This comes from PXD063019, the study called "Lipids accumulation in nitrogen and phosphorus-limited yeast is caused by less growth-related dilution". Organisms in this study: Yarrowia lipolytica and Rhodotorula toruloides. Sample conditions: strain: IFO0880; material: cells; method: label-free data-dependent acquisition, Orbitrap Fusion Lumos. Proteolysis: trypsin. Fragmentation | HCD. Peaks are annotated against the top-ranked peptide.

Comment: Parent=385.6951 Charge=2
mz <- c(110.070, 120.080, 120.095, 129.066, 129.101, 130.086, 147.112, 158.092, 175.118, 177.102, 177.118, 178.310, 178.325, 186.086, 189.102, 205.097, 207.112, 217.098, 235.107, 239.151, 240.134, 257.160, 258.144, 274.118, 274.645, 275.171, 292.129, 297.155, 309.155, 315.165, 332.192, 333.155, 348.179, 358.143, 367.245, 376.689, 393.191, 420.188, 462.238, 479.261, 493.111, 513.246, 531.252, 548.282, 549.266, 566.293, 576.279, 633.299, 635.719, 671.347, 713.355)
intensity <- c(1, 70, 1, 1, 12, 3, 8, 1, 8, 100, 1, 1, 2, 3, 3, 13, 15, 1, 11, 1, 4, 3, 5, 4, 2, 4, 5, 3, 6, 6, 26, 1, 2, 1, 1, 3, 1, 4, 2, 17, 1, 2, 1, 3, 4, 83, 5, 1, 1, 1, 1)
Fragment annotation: 147.112 y1 +K | 275.171 y2 +Q | 332.192 y3 +G | 479.261 y4 +F | 240.134 y4++ | 566.293 y5 +S | 713.355 y6 +F | 205.097 b2 +GF | 292.129 b3 +S | 129.101 y1-H2O | 130.086 y1-NH3 | 257.160 y2-H2O | 258.144 y2-NH3 | 315.165 y3-NH3 | 462.238 y4-NH3 | 548.282 y5-H2O | 549.266 y5-NH3 | 274.645 y5-H2O++ | 348.179 y6-H2O++ | 274.118 b3-H2O | 177.102 a2 | 376.689 prec-H2O++ | 158.092 internal-GQ-CO | 186.086 internal-GQ | 207.112 internal-FS-CO | 217.098 internal-FS-H2O | 235.107 internal-FS | 333.155 internal-FGQ | 420.188 internal-SFGQ | 120.080 imm. F
Best candidate: GFSFGQK
P(correct): 0.99
Could also be: none
PTMs: none | Calculated monoisotopic mass: 769.3759 Da | Explained intensity: 90% | Bond coverage: 6 of 6 | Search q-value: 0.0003 | Observed mass: 769.376 Da | Order not fixed by the main ion series: none